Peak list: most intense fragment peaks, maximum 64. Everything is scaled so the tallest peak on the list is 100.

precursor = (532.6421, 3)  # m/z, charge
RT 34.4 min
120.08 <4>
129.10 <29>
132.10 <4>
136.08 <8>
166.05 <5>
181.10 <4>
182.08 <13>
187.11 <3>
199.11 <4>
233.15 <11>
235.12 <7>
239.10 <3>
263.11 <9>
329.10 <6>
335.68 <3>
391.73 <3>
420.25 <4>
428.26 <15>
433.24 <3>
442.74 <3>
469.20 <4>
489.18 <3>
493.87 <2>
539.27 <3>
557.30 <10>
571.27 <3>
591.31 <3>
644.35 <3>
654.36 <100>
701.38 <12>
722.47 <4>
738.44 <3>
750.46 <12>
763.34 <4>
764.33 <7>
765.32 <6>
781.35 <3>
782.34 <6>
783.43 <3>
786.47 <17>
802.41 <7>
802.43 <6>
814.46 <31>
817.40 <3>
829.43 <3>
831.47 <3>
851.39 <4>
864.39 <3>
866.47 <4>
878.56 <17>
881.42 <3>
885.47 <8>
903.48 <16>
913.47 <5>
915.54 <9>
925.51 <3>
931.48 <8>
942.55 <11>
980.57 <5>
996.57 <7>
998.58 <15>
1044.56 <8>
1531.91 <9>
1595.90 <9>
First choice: M(ox)NRIIGLKPEGVPR, good, 90%
Modified residues: oxidation on M1; Molecular formula: C69H122N22O19S; Mass error: +4.2 ppm; Intensity explained: 44%; Bonds covered: 6 of 13; Protein: Sodium/potassium-transporting ATPase subunit beta-3 (ATP1B3, P54709); Residues whose order the peaks leave open: M1-I5, G11-R14
Peak labels: 428.26 [y4], 557.30 [y5], 654.36 [y6], 391.73 [y7^2], 644.35 [b5], 701.38 [b6], 814.46 [b7], 942.55 [b8], 750.46 [b7-CH4SO], 878.56 [b8-CH4SO], 786.47 [a7], 1595.90 [precursor]

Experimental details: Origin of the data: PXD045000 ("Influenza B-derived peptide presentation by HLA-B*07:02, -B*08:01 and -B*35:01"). Sample organism: Homo sapiens. Experimental condition: strain: C1R.B*35:01; material: B-lymphoblastoid cells; genotype: transfected with HLA-B*35:01; treatment: uninfected; extract: HLA class I peptides immunopurified with W6/32 antibody; fraction: pool 7. The peptides were not produced by a protease digestion step. These spectra were measured on Q Exactive.